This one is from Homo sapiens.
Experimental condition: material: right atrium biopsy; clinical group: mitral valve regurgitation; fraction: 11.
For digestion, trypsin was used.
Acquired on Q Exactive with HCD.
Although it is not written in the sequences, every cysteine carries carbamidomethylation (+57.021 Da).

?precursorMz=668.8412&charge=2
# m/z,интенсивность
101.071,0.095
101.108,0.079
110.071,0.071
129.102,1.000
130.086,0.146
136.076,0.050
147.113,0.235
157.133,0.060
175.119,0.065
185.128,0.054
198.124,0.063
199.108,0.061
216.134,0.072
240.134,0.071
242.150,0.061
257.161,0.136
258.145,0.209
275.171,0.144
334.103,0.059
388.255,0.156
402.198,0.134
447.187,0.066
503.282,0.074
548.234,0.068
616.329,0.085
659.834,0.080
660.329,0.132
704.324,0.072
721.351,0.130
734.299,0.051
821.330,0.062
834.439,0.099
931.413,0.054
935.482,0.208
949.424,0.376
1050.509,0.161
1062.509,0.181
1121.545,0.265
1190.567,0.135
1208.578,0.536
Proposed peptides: {"KSADTLW(diox)DIQK": "90%"}
Mods: dioxidation on W7 | Precursor error: +0.6 ppm | Matched intensity: 92% | Bonds covered: 10 of 10 | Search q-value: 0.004 | Organism: Homo sapiens
Peaks accounted for: 101.071 [imm Q], 101.108 [a1], 129.102 [y1-H2O], 130.086 [y1-NH3], 147.113 [y1], 198.124 [b2-H2O], 199.108 [b2-NH3], 216.134 [b2], 242.150 [internal IQ], 257.161 [y2-H2O], 258.145 [y2-NH3], 275.171 [y2], 334.103 [internal W(diox)D], 388.255 [y3], 402.198 [b4], 447.187 [internal LW(diox)D], 503.282 [y4], 548.234 [internal DTLW(diox)], 616.329 [b6], 659.834 [precursor-H2O++], 660.329 [precursor-NH3++], 704.324 [y5-NH3], 721.351 [y5], 834.439 [y6], 931.413 [b8-H2O], 935.482 [y7], 949.424 [b8], 1050.509 [y8], 1062.509 [b9], 1121.545 [y9], 1190.567 [b10], 1208.578 [y10]